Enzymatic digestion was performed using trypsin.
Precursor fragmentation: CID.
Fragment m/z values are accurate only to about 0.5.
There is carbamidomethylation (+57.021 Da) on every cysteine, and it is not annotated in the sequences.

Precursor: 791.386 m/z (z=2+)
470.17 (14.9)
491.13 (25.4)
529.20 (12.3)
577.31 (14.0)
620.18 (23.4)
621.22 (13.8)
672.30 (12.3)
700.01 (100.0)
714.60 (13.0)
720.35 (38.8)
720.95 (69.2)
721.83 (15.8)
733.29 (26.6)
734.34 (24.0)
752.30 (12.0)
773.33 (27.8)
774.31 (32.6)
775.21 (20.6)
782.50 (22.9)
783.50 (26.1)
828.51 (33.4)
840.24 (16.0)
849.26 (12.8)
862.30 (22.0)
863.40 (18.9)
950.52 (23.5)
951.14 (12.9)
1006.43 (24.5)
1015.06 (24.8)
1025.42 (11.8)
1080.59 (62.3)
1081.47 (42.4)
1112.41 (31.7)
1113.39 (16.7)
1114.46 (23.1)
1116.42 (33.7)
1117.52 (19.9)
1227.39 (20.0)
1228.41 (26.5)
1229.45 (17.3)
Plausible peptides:
1. LGALDSYEIEGGETK 99%
Modified residues: none
Elemental formula: C68H108N16O27
Calculated mass: 1580.7570 Da
Bonds covered: 7 of 14
Order taken from the database: L1-L4, G11-K15
Labelled peaks:
- b5, 470.17
- y5, 491.13
- a6, 529.20
- y6, 620.18
- b7, 720.35
- y7, 733.29
- prec-18^2, 782.50
- b8, 849.26
- y8, 862.30
- y9, 1025.42
- y10, 1112.41
- y10 M+1, 1113.39
- y11, 1227.39